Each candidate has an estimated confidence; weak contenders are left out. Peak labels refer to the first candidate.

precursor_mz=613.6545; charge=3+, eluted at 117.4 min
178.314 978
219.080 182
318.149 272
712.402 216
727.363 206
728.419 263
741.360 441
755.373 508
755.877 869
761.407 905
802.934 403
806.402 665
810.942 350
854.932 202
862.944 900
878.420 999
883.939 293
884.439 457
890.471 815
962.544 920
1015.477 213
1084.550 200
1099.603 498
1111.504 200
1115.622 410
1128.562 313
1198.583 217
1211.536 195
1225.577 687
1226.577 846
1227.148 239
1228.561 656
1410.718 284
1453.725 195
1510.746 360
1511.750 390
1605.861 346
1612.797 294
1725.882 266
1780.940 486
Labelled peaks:
219.080: b2
318.149: b3
712.402: z7
727.363: c13(2+)
728.419: y7
741.360: c7
755.877: c14(2+)
761.407: y14(2+)
802.934: z15(2+)
806.402: c15(2+)
810.942: y15(2+)
862.944: c16(2+)
878.420: c8
962.544: z9
1015.477: c9
1099.603: z10
1115.622: y10
1128.562: c10
1453.725: c13
1510.746: c14
1511.750: c14 iso1
1605.861: z15+1
Possible identities: {"SMVPPDPHHLLPDGTLL": "99%"}
PTMs: none | Elemental formula: C83H131N21O24S | Calculated monoisotopic mass: 1837.9397 Da | Error: +1.1 ppm | Share of listed intensity explained: 57% | Bond coverage: 10 of 16 | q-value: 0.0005 | Measured neutral mass: 1837.942 Da | Residues the ladder does not order: S1-M2, P4-P7, L11-D13

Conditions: This sample is of Homo sapiens origin. Conditions of this sample: method: Orbitrap Fusion Lumos, chymotrypsin digest, EThcD. For digestion, chymotrypsin was used. The data were collected using EThcD fragmentation.